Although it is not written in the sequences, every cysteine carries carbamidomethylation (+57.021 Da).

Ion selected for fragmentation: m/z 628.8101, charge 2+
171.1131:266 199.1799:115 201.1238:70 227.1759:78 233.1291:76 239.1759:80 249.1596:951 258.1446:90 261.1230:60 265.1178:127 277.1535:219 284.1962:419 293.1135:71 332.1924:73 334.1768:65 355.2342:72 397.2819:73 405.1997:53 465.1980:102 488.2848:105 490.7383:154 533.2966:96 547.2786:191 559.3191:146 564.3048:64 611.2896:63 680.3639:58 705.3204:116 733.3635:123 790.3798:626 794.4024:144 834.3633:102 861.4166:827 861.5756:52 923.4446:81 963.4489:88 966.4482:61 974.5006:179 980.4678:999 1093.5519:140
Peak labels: 249.1596 (a2), 258.1446 (y2-H2O), 277.1535 (b2), 334.1768 (b3), 405.1997 (y3), 490.7383 (y8²⁺), 533.2966 (y4), 547.2786 (y9²⁺), 680.3639 (y5), 794.4024 (y6), 923.4446 (y7), 963.4489 (b8-H2O), 980.4678 (y8), 1093.5519 (y9)
Putative peptide: YLGENFKEEK
Assignment confidence: 99%
Molecular formula: C57H85N13O19
Error: -2.2 ppm
Explained intensity: 45%
Bond coverage: 7 of 9
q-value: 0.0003
Source protein: NADH dehydrogenase I chain G (nuoG, O66748)
Another precursor seems to contribute: AVLIAGGTANNTR [z=2] - 171.1131 (b2), 284.1962 (b3), 397.2819 (b4), 733.3635 (y7), 790.3798 (y8), 861.4166 (y9), 974.5006 (y10)

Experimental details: The biological source of the sample is Aquifex aeolicus. Recorded for this sample: strain: VF5; material: cells; medium: SME mineral medium with thiosulfate under H2/CO2; time: late exponential phase; extract: total protein extract (5% SDS), S-Trap digestion. Proteolysis was carried out with trypsin. The instrument was Q Exactive, and the fragmentation method was HCD.